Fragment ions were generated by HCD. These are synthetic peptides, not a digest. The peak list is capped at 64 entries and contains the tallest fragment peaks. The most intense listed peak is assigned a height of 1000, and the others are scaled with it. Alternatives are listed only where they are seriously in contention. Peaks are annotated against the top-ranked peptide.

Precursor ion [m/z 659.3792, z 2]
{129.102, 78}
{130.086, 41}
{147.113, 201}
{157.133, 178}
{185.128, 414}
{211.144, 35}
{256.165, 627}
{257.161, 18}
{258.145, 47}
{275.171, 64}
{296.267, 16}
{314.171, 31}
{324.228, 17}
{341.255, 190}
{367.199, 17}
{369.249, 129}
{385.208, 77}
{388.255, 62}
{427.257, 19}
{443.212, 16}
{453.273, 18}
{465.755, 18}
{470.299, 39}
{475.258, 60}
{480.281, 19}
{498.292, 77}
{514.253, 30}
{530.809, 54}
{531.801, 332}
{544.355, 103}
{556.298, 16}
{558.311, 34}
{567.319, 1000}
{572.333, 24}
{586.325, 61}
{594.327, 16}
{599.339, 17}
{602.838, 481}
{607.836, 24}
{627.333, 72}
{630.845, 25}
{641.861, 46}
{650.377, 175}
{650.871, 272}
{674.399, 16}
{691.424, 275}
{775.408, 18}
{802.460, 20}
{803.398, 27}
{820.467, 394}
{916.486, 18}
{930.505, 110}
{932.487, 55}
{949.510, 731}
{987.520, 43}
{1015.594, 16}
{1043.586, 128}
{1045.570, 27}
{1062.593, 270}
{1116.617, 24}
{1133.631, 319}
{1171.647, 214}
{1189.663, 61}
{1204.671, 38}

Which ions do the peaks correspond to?
y1 = 147.113; y2 = 275.171; y3 = 388.255; y4 = 544.355; y5 = 691.424; y6 = 820.467; y7 = 949.510; y7^2+ = 475.258; y8 = 1062.593; y8^2+ = 531.801; y9 = 1133.631; y9^2+ = 567.319; y10 = 1204.671; y10^2+ = 602.838; b2 = 185.128; b3 = 256.165; b4 = 369.249; b5 = 498.292; b6 = 627.333; b8 = 930.505; b8^2+ = 465.755; b9 = 1043.586; b10 = 1171.647; b10^2+ = 586.325; y1-18 = 129.102; y1-17 = 130.086; y2-18 = 257.161; y2-17 = 258.145; y5-17 = 674.399; y6-18 = 802.460; y7-17 = 932.487; y8-17 = 1045.570; y9-18^2+ = 558.311; y10-17^2+ = 594.327; b5-18 = 480.281; a2 = 157.133; a4 = 341.255; a5 = 470.299; a6 = 599.339; a9 = 1015.594; prec-18^2+ = 650.377; prec-17^2+ = 650.871; internal ALE = 314.171; internal AALE = 385.208; internal ALEE = 443.212

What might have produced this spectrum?
LAALEEFRLQK
Estimated probability: 99%
Alternatives: -

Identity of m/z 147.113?
m/z 147.113 is due to y1, that is, the last residue (K), charge 1+.

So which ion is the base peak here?
Peak at m/z 567.319, assigned y9^2+: the last 9 residues (ALEEFRLQK), charge 2+.

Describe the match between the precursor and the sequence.
The m/z calculates to 659.3799, so the error is -1.1 ppm.